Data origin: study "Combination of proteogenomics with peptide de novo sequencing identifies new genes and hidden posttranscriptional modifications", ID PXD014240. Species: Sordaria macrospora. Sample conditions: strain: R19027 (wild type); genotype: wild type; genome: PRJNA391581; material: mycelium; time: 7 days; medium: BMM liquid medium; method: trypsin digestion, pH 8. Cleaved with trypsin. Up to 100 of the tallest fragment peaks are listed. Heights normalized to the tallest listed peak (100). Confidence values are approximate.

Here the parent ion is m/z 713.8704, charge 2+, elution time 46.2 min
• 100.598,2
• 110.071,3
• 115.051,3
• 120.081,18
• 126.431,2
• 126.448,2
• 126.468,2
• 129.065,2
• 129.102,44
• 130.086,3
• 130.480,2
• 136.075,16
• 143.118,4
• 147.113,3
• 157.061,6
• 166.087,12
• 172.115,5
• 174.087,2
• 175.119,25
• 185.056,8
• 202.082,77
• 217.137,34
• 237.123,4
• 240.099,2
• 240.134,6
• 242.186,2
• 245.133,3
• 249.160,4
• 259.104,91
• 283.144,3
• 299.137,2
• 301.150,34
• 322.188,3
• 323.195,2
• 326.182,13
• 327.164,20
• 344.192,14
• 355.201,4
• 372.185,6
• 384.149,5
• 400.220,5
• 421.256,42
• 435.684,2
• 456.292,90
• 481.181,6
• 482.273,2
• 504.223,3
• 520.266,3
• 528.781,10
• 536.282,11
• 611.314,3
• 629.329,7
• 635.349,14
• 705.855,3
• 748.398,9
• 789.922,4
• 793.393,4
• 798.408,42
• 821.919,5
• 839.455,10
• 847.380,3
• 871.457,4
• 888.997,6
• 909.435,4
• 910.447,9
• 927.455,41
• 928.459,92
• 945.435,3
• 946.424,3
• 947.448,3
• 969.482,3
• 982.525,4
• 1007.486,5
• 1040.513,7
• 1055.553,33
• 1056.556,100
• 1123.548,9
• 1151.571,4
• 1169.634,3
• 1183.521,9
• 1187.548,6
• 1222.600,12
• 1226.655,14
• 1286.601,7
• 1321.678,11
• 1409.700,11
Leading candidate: SNGIKEYVDVFR
Estimated probability: 0.99
Mass error: +0.7 ppm
Organism: Sordaria macrospora
Stretches of unproven order: S1-N2
Peaks accounted for: 175.119: y(1) +R | 322.188: y(2) +F | 421.256: y(3) +V | 536.282: y(4) +D | 635.349: y(5) +V | 798.408: y(6) +Y | 927.455: y(7) +E | 1055.553: y(8) +K | 202.082: b(2) +SN | 259.104: b(3) +G | 372.185: b(4) +I | 629.329: b(6) +KE | 1321.678: y(11)-H2O | 185.056: b(2)-NH3 | 482.273: b(5)-H2O | 611.314: b(6)-H2O | 174.087: a(2) | 344.192: a(4) | 120.081: F immonium | 136.075: Y immonium